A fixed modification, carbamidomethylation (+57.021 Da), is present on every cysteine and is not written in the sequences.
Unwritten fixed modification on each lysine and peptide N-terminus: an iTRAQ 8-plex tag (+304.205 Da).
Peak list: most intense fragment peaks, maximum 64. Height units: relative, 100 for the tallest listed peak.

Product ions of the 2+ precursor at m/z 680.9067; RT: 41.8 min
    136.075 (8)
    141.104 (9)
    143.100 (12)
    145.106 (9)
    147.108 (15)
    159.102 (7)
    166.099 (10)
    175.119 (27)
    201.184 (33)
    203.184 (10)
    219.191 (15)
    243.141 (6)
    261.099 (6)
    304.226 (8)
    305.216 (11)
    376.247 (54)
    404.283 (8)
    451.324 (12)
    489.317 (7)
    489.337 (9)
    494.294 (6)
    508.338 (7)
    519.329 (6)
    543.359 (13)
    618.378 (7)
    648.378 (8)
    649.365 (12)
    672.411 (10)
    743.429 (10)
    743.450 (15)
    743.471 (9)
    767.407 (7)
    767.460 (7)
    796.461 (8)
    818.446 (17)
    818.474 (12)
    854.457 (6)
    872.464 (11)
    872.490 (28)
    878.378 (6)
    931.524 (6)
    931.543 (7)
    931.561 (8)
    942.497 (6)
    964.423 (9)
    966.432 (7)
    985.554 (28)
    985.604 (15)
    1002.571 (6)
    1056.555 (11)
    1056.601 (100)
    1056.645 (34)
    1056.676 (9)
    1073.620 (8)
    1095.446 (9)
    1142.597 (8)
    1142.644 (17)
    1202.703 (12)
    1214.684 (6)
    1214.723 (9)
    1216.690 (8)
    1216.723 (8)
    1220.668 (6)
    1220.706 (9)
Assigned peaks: 175.119 y1, 543.359 y5, 672.411 y6, 743.450 y7, 872.490 y8, 985.554 y9, 376.247 b1, 489.337 b2, 618.378 b3, 818.446 b5, 931.543 b6, 1002.571 b7, 1073.620 b8, 854.457 y8-H2O, 305.216 whole tag
Match: ALEAELAALR (confidence 95%); else ALEAEIAALR (confidence 5%)
Molecular formula: C53[13C]7H105N16[15N]O18
Theoretical neutral mass: 1359.8029 Da
Precursor error: -3.0 ppm
Backbone bonds with an ion: 9 of 9
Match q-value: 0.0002
Measured neutral mass: 1359.799 Da

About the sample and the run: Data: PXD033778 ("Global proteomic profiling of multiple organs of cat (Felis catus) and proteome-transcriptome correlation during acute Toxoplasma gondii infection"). The sample was obtained from Felis catus. Conditions of this sample: time: 7 days post-infection. Digestion was done with trypsin. Instrument = TripleTOF 5600.